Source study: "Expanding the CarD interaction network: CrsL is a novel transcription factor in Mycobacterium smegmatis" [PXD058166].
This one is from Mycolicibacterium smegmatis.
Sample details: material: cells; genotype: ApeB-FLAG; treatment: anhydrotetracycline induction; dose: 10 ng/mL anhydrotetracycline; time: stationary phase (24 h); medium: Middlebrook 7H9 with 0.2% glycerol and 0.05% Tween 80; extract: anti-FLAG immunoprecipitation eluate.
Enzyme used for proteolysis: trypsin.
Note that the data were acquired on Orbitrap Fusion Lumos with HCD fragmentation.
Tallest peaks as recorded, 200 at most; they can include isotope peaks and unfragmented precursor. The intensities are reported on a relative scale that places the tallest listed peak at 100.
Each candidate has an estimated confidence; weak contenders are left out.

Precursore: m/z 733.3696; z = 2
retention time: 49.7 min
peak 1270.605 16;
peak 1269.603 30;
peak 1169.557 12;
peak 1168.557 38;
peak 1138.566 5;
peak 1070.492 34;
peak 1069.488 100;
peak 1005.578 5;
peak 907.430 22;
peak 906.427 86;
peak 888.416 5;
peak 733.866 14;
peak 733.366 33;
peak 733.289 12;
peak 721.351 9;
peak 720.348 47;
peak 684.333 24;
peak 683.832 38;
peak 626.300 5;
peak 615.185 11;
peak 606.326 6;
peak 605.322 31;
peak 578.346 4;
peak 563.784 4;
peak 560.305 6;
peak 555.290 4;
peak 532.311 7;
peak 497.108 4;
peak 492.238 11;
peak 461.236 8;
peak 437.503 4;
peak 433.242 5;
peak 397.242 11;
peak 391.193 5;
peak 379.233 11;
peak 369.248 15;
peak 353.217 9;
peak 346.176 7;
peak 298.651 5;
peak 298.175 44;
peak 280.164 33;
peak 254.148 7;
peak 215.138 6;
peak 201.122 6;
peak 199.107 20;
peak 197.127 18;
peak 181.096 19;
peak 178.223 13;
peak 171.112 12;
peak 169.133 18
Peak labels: 169.133 a2 | 171.112 PT-CO internal | 181.096 PT-H2O internal | 197.127 b2 | 199.107 PT internal | 201.122 TV internal | 215.138 LT internal | 280.164 b3-H2O | 298.175 b3 | 369.248 a4 | 379.233 b4-H2O | 391.193 y3 | 397.242 b4 | 461.236 PTVY internal | 492.238 y4 | 532.311 a5 | 560.305 b5 | 605.322 y5 | 606.326 y5 13C | 626.300 y10-H2O^2 | 683.832 y11^2 | 684.333 y11^2 13C | 720.348 y6 | 721.351 y6 13C | 733.366 precursor^2 | 733.866 precursor^2 13C | 888.416 y7-H2O | 906.427 y7 | 907.430 y7 13C | 1069.488 y8 | 1070.492 y8 13C | 1168.557 y9 | 1169.557 y9 13C | 1269.603 y10 | 1270.605 y10 13C
Candidate: VPTVYWDLTSER (99%)
Mods: none; Formula: C67H100N16O21; Mass error: -0.2 ppm; Matched intensity: 89%; Cleavages seen: 9 of 11; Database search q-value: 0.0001; Protein: Bbc-1 (MSMEI_1315, I7FFZ0); Position in protein: 231-242; Protein's organism: Mycolicibacterium smegmatis; Measured neutral mass: 1464.725 Da; Order not fixed by the main ion series: S10-R12